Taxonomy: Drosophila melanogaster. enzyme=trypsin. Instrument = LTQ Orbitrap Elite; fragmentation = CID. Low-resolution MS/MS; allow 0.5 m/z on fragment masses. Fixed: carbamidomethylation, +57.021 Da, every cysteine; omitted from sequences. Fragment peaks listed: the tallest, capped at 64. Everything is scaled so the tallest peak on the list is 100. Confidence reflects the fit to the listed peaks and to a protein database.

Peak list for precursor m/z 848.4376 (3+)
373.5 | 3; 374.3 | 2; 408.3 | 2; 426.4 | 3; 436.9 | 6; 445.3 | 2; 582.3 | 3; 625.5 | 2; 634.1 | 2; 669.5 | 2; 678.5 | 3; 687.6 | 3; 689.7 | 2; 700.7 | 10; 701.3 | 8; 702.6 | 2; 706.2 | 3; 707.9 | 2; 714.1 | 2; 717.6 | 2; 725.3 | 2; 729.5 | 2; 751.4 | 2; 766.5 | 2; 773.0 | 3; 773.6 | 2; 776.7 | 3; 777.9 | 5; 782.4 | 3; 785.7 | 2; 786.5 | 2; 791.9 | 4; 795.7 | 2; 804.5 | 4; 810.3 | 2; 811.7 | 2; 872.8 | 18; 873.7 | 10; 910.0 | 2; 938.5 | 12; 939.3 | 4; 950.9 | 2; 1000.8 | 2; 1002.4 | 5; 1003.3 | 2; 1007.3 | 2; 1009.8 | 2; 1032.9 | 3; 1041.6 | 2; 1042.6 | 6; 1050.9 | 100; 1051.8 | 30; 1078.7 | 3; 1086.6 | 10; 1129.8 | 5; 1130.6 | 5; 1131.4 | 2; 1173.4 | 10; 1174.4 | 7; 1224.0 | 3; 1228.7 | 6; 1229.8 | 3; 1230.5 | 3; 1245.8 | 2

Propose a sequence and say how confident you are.
1. PTSSAPQGCLGNEPFKPPPPLPVR (almost certain)

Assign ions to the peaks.
872.8 y8
1000.8 y9
687.6 y12++
1050.9 y19++
700.7 y19+++
1086.6 y20++
1173.4 y22++
669.5 b7
873.7 y8 iso1

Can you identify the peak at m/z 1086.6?
At m/z 1086.6: y20++, corresponding to the last 20 residues (APQGCLGNEPFKPPPPLPVR), charge 2+.

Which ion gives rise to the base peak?
The identity of the m/z 1050.9 peak is y19++: the last 19 residues (PQGCLGNEPFKPPPPLPVR), charge 2+.

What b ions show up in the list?
b7.

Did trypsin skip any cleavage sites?
No missed sites.